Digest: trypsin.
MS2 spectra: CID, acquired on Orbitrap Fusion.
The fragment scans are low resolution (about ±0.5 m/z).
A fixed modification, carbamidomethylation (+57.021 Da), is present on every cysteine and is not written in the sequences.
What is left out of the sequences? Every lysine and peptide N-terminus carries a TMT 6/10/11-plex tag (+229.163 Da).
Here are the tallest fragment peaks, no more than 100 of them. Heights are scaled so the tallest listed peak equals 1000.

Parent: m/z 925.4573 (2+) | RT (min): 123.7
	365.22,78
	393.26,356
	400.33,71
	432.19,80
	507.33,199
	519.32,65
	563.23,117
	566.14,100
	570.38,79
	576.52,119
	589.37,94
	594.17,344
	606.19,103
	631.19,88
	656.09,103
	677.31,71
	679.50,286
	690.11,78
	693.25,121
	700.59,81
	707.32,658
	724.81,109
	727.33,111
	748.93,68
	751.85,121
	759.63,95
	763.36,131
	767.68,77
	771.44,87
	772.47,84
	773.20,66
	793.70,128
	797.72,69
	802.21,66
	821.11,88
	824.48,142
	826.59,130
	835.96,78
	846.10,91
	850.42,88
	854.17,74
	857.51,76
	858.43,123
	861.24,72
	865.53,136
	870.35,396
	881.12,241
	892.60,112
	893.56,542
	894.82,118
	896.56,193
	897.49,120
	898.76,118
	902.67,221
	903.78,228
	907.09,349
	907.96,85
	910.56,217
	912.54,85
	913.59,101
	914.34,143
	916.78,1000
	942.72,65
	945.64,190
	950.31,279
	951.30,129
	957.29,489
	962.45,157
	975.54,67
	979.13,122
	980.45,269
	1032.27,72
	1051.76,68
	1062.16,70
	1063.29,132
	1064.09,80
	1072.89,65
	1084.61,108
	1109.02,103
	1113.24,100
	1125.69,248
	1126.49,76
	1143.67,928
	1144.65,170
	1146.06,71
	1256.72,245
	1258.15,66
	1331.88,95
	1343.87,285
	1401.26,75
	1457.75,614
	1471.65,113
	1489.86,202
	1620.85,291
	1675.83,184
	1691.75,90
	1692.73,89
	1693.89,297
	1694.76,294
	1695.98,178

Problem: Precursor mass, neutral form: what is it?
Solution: Evaluating 2 × (m/z − 1.00728) gives 1848.900 Da.

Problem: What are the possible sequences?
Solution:
  YNSIWSYTSSAWR (almost certain)

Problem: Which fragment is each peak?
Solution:
  432.19 y3
  519.32 y4
  606.19 y5
  707.32 y6
  870.35 y7
  957.29 y8
  1143.67 y9
  1256.72 y10
  1343.87 y11
  1457.75 y12
  393.26 b1
  507.33 b2
  594.17 b3
  893.56 b5
  980.45 b6
  1331.88 b9
  1489.86 b11
  1675.83 b12
  589.37 y5-NH3
  962.45 b6-H2O
  1471.65 b11-H2O
  365.22 a1
  679.50 a4
  865.53 a5
  1125.69 b7-H2O or y9-H2O
  916.78 parent-H2O++
  1144.65 y9 M+1

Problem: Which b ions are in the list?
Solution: b1, b2, b3, b5, b6, b9, b11 and b12.

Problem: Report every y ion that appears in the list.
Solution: y3, y4, y5, y6, y7, y8, y9, y10, y11 and y12.